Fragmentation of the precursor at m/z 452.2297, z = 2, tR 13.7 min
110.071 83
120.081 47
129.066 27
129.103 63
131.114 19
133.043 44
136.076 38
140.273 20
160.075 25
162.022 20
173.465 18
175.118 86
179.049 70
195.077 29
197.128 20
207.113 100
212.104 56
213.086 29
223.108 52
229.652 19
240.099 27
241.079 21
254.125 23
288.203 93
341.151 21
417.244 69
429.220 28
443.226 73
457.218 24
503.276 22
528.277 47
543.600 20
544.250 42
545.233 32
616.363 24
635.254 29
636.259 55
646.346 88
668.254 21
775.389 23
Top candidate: QETQEIR, probability 0.99
Elemental formula: C36H62N12O15; Precursor error: -1.0 ppm; Intensity explained: 32%; Cleavages seen: 5 of 6; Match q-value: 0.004; From protein: Keratin, type II cytoskeletal 78 (KRT78, Q8N1N4); Position in protein: 110-116; Taxon: Homo sapiens; Order taken from the database: T3-Q4
Ions assigned:
mz,ion
175.118,y_1
240.099,b_2-18
241.079,b_2-17
288.203,y_2
417.244,y_3
443.226,precursor-18^2
528.277,y_4-17
646.346,y_5
775.389,y_6

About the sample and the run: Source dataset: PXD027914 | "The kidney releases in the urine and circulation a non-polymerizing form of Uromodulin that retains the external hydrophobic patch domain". The sample derives from Homo sapiens. The sample: material: urine; method: Orbitrap Exploris 480, FAIMS 3 compensation voltages, 180 min gradient. The peptides result from digestion with trypsin. Acquired with HCD fragmentation.